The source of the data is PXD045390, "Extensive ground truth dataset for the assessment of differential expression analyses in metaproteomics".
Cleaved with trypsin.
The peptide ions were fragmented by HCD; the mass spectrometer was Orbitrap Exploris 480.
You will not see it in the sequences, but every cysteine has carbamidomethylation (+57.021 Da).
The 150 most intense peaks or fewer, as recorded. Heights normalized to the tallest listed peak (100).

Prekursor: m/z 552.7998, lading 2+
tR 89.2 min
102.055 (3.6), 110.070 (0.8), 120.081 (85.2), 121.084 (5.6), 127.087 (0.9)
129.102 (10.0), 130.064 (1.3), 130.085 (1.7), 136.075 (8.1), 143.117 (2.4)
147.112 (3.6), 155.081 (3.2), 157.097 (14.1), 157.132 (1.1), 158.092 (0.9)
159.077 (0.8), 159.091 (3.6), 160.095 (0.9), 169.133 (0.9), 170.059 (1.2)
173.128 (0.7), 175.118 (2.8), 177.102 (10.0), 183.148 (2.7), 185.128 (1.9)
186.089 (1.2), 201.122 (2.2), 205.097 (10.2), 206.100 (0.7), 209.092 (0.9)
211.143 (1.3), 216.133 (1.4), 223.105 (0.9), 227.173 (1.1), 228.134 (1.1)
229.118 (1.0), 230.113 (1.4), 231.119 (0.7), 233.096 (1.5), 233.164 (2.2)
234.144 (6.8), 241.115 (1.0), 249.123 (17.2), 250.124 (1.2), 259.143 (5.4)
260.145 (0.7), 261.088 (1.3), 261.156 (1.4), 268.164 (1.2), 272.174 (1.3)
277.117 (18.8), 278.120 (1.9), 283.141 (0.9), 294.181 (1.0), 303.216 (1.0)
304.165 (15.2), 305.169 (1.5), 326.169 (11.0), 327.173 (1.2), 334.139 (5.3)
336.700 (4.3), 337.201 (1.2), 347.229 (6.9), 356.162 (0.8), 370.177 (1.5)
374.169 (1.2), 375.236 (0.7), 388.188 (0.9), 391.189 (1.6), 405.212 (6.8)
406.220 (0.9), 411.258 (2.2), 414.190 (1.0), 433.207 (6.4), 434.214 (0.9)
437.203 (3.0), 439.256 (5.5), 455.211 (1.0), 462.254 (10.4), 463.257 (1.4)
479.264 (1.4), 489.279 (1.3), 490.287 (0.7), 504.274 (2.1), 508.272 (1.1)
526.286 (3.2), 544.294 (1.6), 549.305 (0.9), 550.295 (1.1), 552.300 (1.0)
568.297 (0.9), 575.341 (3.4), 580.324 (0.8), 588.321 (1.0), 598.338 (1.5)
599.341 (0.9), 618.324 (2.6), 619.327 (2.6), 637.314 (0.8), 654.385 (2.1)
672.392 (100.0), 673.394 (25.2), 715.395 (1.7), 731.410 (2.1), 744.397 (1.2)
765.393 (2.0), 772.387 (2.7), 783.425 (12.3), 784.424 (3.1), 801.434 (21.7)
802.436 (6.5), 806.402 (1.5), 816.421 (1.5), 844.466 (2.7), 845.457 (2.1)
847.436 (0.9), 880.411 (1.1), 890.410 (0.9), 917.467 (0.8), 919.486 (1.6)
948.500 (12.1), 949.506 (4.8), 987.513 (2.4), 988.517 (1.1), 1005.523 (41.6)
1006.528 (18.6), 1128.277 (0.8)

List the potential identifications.
  VGFEPIDLSK (very high, 99%)

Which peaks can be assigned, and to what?
672.392 → y6
120.081 → Imm-F
1005.523 → y9
673.394 → y6 isotope
801.434 → y7
277.117 → internal FE
1006.528 → y9 isotope
249.123 → internal FE-CO
304.165 → b3
157.097 → b2
783.425 → y7-H2O
948.500 → y8
326.169 → internal PID
462.254 → y4
205.097 → internal GF
177.102 → internal GF-CO
129.102 → a2
347.229 → y3
405.212 → a4
234.144 → y2
802.436 → y7 isotope
433.207 → b4
121.084 → Imm-F isotope
439.256 → internal PIDL
334.139 → internal GFE
949.506 → y8 isotope
336.700 → y6++
147.112 → y1
102.055 → Imm-E
575.341 → y5
526.286 → internal PIDLS
784.424 → y7-H2O isotope
183.148 → internal PI-CO
987.513 → y9-H2O
201.122 → internal LS
654.385 → y6-H2O
278.120 → internal FE isotope
130.085 → y1-NH3
305.169 → b3 isotope
216.133 → y2-H2O
463.257 → y4 isotope
211.143 → internal PI
374.169 → internal FEP
250.124 → internal FE-CO isotope
337.201 → y6++ isotope
327.173 → internal PID isotope
988.517 → y9-H2O isotope
229.118 → internal ID
455.211 → internal EPID
406.220 → a4 isotope
434.214 → b4 isotope
356.162 → internal FEP-H2O
173.128 → internal LS-CO
206.100 → internal GF isotope

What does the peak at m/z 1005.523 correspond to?
Ion y9 is the peak at m/z 1005.523: the last 9 residues (GFEPIDLSK), charge 1+.